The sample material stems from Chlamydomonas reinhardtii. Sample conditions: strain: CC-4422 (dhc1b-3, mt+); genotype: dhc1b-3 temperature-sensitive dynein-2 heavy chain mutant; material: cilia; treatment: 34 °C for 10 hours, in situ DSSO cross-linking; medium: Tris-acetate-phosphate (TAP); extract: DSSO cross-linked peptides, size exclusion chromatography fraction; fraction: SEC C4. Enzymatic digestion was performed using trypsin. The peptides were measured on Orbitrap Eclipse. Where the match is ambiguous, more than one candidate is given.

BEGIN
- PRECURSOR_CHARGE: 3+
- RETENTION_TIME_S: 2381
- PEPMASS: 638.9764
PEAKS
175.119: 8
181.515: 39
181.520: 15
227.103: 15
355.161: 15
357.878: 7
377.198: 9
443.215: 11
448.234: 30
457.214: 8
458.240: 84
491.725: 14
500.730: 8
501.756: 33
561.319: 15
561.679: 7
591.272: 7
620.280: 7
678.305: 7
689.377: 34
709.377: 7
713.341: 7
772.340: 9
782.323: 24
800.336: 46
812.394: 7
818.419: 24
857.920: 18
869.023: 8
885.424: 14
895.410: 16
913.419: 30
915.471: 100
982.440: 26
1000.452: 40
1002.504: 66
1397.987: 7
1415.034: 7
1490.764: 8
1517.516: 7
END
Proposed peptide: EAPRDC[+57.0215]AISPEQLAAMR - 99%
Chemical formula: C78H131N25O27S2; Theoretical neutral mass: 1913.9088 Da; Error: -0.7 ppm; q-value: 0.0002; Protein match: Leucine--tRNA ligase (CHLRE_06g293582v5, A0A2K3DQF5); Protein positions: 33-49; Taxon: Chlamydomonas reinhardtii; Precursor neutral mass: 1913.907 Da
Peak annotations:
175.12  y1
377.20  y3
448.23  y4
561.32  y5
689.38  y6
818.42  y7
915.47  y8
458.24  y8++
1002.50  y9
501.76  y9++
857.92  y15++
800.34  b7
913.42  b8
457.21  b8++
1000.45  b9
500.73  b9++
782.32  b7-H2O
895.41  b8-H2O
982.44  b9-H2O
491.73  b9-H2O++
772.34  a7
885.42  a8
227.10  int PE
355.16  int PEQ
713.34  int PRDC[+57.0215]AI